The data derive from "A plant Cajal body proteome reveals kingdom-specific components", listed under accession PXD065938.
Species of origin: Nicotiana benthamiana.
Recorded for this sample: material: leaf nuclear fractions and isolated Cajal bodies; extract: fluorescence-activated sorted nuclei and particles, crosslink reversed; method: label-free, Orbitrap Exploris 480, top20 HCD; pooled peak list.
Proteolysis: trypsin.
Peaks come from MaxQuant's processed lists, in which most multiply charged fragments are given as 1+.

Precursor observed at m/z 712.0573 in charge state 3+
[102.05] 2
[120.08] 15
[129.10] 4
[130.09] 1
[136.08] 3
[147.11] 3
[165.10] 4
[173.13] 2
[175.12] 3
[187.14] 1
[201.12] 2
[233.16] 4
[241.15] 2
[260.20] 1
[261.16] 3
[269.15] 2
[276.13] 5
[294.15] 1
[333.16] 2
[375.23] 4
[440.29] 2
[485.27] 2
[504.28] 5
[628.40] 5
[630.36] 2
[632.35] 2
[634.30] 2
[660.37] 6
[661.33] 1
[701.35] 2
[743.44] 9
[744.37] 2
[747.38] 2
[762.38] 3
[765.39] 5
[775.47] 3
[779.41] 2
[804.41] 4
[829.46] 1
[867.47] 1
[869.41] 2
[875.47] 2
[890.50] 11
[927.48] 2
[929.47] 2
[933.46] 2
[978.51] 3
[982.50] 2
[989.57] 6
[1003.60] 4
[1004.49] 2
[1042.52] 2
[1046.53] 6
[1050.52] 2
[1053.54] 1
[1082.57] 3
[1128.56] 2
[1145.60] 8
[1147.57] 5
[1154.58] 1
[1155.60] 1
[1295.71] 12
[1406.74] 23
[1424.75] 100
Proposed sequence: KGQTVM[Oxidation]TIGNVVDFPSAIIK (almost certain, 99%)
Modifications: oxidation on M6
Elemental formula: C95H160N24O29S
Cleavages seen: 11 of 19
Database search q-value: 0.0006
Observed mass: 2133.150 Da
Fragment ions:
y1 147.11
y2 260.20
y3^2 187.14
y6 628.40
y7 775.47
y8 890.50
y9 989.57
y12^2 630.36
b6 661.33
b7 762.38
b8 875.47
b10 1046.53
b11 1145.60
y1-H2O 129.10
y1-NH3 130.09
b7-H2O 744.37
b18-NH3^2 929.47
F immonium 120.08